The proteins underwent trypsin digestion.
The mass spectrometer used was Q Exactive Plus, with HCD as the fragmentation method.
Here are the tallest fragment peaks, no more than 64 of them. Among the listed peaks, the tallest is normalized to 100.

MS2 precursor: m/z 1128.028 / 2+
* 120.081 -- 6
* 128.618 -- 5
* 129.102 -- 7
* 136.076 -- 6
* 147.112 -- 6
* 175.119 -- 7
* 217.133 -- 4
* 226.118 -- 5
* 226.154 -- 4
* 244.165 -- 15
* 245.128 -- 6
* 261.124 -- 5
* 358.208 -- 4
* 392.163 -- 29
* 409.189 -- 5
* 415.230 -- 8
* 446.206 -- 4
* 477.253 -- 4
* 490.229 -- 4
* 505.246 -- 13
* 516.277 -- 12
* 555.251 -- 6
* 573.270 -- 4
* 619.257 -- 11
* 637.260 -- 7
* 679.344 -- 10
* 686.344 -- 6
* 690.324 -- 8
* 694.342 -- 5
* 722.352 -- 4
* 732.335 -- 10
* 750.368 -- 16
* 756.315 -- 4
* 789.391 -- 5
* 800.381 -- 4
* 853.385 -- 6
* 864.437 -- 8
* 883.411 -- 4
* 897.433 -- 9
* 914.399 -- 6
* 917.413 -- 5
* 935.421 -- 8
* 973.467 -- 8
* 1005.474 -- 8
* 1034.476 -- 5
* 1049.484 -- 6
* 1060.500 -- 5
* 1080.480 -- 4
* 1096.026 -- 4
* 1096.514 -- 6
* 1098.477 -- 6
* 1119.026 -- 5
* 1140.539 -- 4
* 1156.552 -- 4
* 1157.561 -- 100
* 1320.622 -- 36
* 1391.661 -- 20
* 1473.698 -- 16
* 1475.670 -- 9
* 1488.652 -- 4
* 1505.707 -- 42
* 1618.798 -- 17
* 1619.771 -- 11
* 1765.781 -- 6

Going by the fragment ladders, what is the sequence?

The precursor is at m/z 1128.028, its charge is 2+, and its neutral mass is 2254.041 Da.

The y-ion series, read from the C-terminus, with a start of 19.018 (water plus a proton):
y1 147.112: +128.094 = K
y2 244.165: +97.053 = P
y3 358.208: +114.043 = N
y4 415.230: +57.022 = G
y5 516.277: +101.047 = T
y6 679.344: +163.067 = Y
y7 750.368: +71.024 = A
y8 897.433: +147.065 = F
y9 1060.500: +163.067 = Y
y10 1157.561: +97.061 = P
y11 1320.622: +163.061 = Y
y12 1391.661: +71.039 = A
y14 1618.798: +227.137 = a gap, perhaps A + R, or L/I + N, or Q + V
Difference between MH+ and the last y ion: 636.25 = a gap of unknown composition

b fragments, read from the N-terminus, starting with one proton (1.007):
b? 490.229: +489.222 = a gap of unknown composition
b? 637.260: +147.031 = M(+15.99)
b? 935.421: +298.161 = a gap of unknown composition
b? 1098.477: +163.056 = Y

So far the sequence reads <489.222>M[Oxidation]<227.137>AYPYFAYTGNPK, with masses in place of the unread parts.

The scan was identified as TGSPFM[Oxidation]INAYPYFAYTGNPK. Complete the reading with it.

TGSPF weighs 489.222, for the gap of 489.222.
IN weighs 227.127, for the gap of 227.137.
Calculated mass 2254.040 Da; observed 2254.041 Da.

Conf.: secure
Peak assignments: imm. F 120.08, y1-H2O 129.10, imm. Y 136.08, y1 147.11, int. PF-CO 217.13, y2-H2O 226.15, y2 244.17, int. PF 245.13, int. M[Oxidation]I 261.12, y3 358.21, int. PFM[Oxidation] 392.16, y4 415.23, int. M[Oxidation]INA 446.21, b5 490.23, int. PFM[Oxidation]I 505.25, y5 516.28, b6-H2O 619.26, b6 637.26, y6 679.34, int. PFM[Oxidation]INA 690.32, b7-H2O 732.34, y7 750.37, y15++ 883.41, y8 897.43, b9-H2O 917.41, b9 935.42, y17++ 1005.47, y9 1060.50, b10-H2O 1080.48, precursor-CH4SO++ 1096.03, b10 1098.48, precursor-H2O++ 1119.03, y10-NH3 1140.54, y10 1157.56, y11 1320.62, y12 1391.66, b13-NH3 1488.65, y14 1618.80